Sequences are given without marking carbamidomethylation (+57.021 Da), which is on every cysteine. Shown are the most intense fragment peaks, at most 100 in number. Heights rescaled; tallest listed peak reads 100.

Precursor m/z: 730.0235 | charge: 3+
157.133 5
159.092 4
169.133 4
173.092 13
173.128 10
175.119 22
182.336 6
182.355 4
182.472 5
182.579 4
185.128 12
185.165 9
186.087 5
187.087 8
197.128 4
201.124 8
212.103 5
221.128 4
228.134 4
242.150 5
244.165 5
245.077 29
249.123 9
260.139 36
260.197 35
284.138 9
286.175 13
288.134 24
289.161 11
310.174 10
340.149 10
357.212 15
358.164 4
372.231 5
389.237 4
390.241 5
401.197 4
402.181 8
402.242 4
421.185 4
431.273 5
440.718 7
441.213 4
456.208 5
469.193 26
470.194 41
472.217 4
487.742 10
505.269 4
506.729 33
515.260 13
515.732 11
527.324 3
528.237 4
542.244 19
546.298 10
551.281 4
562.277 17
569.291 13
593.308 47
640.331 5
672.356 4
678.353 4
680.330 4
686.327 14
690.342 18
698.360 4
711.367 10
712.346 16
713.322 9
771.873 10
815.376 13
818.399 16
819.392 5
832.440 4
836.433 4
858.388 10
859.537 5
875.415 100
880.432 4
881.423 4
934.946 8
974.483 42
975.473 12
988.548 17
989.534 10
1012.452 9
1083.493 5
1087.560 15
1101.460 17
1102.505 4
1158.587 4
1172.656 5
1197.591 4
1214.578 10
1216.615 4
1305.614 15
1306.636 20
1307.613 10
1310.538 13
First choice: IAGCLGDQQSALVGQQCLNR (prob. 0.99)
Modified residues: only the fixed ones
Elemental formula: C88H150N30O31S2
Calculated monoisotopic mass: 2187.0525 Da
Share of listed intensity explained: 31%
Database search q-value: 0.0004
Organism: Psylliodes chrysocephalus
Order not fixed by the main ion series: I1-A2, G6-Q8, Q9-S10
Matched peaks: 175.119 y1; 289.161 y2; 402.242 y3; 562.277 y4; 690.342 y5; 818.399 y6; 875.415 y7; 974.483 y8; 487.742 y8^2; 1087.560 y9; 1158.587 y10; 185.128 b2; 242.150 b3; 402.181 b4; 515.260 b5; 815.376 b8; 1214.578 b12; 858.388 y7-17; 678.353 y12-18^2; 1012.452 b10-18; 1083.493 b11-18; 157.133 a2

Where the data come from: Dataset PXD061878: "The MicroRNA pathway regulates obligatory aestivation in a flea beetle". Sample species: Psylliodes chrysocephalus. The peptides come from proteins digested with trypsin. Instrument: Q Exactive; fragmentation: HCD.